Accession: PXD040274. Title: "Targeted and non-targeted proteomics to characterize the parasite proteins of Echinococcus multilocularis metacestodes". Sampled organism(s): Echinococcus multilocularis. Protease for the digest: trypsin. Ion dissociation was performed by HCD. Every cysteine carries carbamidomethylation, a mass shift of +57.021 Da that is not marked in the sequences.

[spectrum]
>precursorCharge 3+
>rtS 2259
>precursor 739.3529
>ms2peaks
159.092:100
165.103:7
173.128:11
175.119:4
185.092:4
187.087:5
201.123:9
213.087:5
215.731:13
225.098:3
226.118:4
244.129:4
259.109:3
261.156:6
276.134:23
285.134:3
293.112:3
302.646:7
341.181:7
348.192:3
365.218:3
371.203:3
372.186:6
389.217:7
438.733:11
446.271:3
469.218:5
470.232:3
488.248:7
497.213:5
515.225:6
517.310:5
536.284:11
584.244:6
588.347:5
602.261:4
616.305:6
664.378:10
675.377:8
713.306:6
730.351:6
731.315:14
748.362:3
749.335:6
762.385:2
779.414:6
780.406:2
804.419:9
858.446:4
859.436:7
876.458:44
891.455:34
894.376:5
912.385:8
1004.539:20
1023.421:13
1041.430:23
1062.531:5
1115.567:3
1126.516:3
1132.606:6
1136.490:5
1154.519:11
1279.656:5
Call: ETFHSFYELWPDKFQNK - 0.99
Elemental formula: C106H142N24O29
Explained intensity: 68%
Cleavages seen: 12 of 16
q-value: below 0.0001
Source protein: Alpha-1,4 glucan phosphorylase (EmuJ_000501600, A0A068Y3L6)
Species: Echinococcus multilocularis
Measured neutral mass: 2215.037 Da
Ion assignments:
159.092 → Imm-W
213.087 → b2-H2O
225.098 → int(HS)
244.129 → y2-NH3
261.156 → y2
276.134 → int(FQ)
285.134 → int(FH)
293.112 → int(YE)
341.181 → int(PDK)
371.203 → y3-H2O
372.186 → y3-NH3
389.217 → y3
438.733 → y7++
488.248 → int(PDKF)
497.213 → b4-H2O
515.225 → b4
536.284 → y4
584.244 → b5-H2O
602.261 → b5
616.305 → int(PDKFQ)
664.378 → y5
730.351 → int(PDKFQN)
731.315 → b6-H2O
749.335 → b6
762.385 → y6-NH3
779.414 → y6
858.446 → y7-H2O
859.436 → y7-NH3
876.458 → y7
894.376 → b7-H2O
912.385 → b7
1023.421 → b8-H2O
1041.430 → b8
1062.531 → y8
1126.516 → a9
1136.490 → b9-H2O
1154.519 → b9